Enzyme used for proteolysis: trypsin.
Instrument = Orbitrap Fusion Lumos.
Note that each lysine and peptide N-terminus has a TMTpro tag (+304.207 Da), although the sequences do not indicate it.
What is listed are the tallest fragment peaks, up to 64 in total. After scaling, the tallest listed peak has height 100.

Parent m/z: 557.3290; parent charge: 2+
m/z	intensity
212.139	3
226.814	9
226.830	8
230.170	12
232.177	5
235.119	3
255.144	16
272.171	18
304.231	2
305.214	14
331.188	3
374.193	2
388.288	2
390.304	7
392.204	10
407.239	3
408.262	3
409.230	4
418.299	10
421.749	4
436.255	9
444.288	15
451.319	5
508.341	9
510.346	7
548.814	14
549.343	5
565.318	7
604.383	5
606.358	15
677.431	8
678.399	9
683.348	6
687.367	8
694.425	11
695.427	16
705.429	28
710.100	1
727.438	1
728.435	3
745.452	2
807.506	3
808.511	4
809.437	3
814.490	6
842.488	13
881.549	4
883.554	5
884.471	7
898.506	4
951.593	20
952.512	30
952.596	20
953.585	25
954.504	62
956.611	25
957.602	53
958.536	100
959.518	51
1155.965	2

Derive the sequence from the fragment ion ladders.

The precursor's neutral mass is 1112.643 Da, given m/z 557.3290 and charge 2+.

The y ladder begins at 19.018 (water plus a proton) and is read from the C-terminus:
y2 272.171: +253.153 = a gap that may be P + R (this step gives no order)
y3 409.230: +137.059 = H
y? 565.318: +156.088 = a gap that may be R, or G + V (this step gives no order)
y? 678.399: +113.081 = L/I
Subtracting the last y ion from MH+: 435.25 = M with the terminal +304.21

b ladder as read from the N-terminus, with a proton (1.007) as the base:
b1 436.255: +435.248 = M with the terminal +304.21
b2 549.343: +113.088 = L/I
b3 606.358: +57.015 = G
b4 705.429: +99.071 = V
b5 842.488: +137.059 = H
Last b -> MH+ - H2O (whole peptide): 253.15 = a gap that may be P + R (this step gives no order)

Partial sequence: MLGVH(253.153 Da). L stands for leucine or isoleucine, which have the same mass.

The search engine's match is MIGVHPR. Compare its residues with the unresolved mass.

253.153: PR, 253.154 by calculation
Its calculated mass is 1112.645 Da, and the precursor gives 1112.643.

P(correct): 98%
Labelled peaks: 272.17 [y2], 409.23 [y3], 565.32 [y5], 678.40 [y6], 436.26 [b1], 549.34 [b2], 606.36 [b3], 705.43 [b4], 842.49 [b5], 421.75 [b5²⁺], 255.14 [y2-NH3], 392.20 [y3-NH3], 331.19 [y6-NH3²⁺], 408.26 [a1], 677.43 [a4], 814.49 [a5], 548.81 [p-NH3²⁺], 407.24 [internal IGVH], 305.21 [tag ion]